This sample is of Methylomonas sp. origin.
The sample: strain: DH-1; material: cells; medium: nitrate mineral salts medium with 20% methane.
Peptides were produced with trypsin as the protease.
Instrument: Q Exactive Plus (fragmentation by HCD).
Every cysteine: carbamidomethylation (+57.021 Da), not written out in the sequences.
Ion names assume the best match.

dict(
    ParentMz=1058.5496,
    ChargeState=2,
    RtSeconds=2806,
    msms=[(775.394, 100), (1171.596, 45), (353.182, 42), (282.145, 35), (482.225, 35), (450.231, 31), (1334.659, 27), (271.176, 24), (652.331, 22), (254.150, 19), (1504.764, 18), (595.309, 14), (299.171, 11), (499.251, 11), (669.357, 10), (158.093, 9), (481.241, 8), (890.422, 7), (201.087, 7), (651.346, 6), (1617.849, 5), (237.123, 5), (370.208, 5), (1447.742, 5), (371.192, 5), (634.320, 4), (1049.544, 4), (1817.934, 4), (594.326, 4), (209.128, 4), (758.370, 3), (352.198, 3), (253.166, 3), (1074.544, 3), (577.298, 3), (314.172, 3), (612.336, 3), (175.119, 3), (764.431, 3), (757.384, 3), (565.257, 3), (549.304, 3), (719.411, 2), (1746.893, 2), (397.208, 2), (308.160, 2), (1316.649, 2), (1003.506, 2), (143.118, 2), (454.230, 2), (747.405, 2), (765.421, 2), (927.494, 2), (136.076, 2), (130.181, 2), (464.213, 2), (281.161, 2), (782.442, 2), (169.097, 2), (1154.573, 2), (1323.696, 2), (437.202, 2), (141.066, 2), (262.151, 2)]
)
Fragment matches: none
Ranking: none found